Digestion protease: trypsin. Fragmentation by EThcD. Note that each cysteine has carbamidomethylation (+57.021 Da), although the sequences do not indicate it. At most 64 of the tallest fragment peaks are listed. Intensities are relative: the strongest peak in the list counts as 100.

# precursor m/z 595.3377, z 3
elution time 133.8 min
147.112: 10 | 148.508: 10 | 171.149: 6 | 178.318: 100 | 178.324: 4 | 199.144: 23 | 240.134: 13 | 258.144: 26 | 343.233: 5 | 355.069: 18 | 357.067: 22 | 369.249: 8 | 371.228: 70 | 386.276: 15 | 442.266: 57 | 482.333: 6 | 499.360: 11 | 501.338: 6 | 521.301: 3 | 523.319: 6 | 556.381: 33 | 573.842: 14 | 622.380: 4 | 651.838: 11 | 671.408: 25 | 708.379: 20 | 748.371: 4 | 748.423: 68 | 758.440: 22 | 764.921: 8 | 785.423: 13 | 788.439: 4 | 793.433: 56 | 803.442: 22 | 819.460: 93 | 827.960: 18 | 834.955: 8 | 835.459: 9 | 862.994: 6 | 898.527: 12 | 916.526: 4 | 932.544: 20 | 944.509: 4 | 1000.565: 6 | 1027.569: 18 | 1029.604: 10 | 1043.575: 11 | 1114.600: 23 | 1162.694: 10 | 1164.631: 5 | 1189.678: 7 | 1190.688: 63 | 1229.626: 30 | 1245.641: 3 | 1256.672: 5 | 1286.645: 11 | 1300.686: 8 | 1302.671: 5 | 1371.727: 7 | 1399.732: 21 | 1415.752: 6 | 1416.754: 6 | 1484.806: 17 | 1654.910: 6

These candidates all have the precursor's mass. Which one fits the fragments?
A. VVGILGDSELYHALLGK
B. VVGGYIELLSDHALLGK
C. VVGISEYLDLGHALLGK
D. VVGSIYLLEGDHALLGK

A, VVGILGDSELYHALLGK.

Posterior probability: 0.99
Ion assignments: {"y15++": 793.43, "c6+": 556.38, "z11+": 1229.63, "c7+": 671.41, "b2+": 199.14, "z10+": 1114.60, "c8+": 758.44, "z13+": 1399.73, "y13++": 708.38, "z9+": 1027.57, "c16++": 827.96, "c14+": 1484.81, "c4+": 386.28, "z15++": 785.42, "z8+": 898.53, "z12+": 1286.65, "c5+": 499.36, "y12++": 651.84, "y1+": 147.11, "z16++ M+1": 835.46, "y14++": 764.92, "b4+": 369.25, "z16++": 834.96, "c12+": 1300.69, "c13+": 1371.73, "y13+ M+1": 1416.75, "b5+": 482.33, "a2+": 171.15, "y13+": 1415.75, "c16+": 1654.91, "y5+": 501.34, "c10+": 1000.57, "y12+": 1302.67, "z6+": 622.38, "y11+": 1245.64}